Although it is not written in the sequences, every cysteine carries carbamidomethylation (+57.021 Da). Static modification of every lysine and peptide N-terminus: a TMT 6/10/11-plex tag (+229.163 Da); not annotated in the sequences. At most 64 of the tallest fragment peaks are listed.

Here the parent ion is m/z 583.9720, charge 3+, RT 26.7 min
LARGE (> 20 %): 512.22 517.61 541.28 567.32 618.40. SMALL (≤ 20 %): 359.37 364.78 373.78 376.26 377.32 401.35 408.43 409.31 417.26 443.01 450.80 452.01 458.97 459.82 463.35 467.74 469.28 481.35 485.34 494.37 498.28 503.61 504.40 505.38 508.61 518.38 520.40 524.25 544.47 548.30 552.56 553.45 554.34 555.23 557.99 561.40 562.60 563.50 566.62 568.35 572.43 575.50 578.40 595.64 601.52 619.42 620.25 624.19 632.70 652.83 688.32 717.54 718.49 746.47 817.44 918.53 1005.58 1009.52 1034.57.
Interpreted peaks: 376.26 is y1 +K, 561.40 is y3 +GQ, 618.40 is y4 +G, 541.28 is b3 +SHS, 452.01 is b6^2 +MET, 517.61 is b7^2 +M, 566.62 is b8^2 +V, 595.64 is b9^2 +G, 624.19 is b10^2 +G, 377.32 is y1 13C
Peptide matches:
#1 SHSMETMVGGQK	99%
Mods: only the fixed ones; Molecular formula: C67[13C]8H126N18[15N]2O23S2; Cleavages seen: 7 of 11; Precursor neutral mass: 1748.894 Da; Order not shown by the fragments: S1-S3, M4-T6

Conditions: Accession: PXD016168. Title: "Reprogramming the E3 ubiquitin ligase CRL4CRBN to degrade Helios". The biological source of the sample is Homo sapiens. Sample conditions: run type: fraction series; strain: Jurkat; material: cells; health: T-cell acute lymphoblastic leukemia cell line; time: 4 hours; tmt channels: vehicle (DMSO) x3, ALV1 1 µM, ALV2 1 µM; fraction: 22. Proteins were digested with trypsin. Fragmentation was carried out by CID, with Orbitrap Fusion Lumos as the instrument. MS2 resolution: low (0.5 m/z tolerance).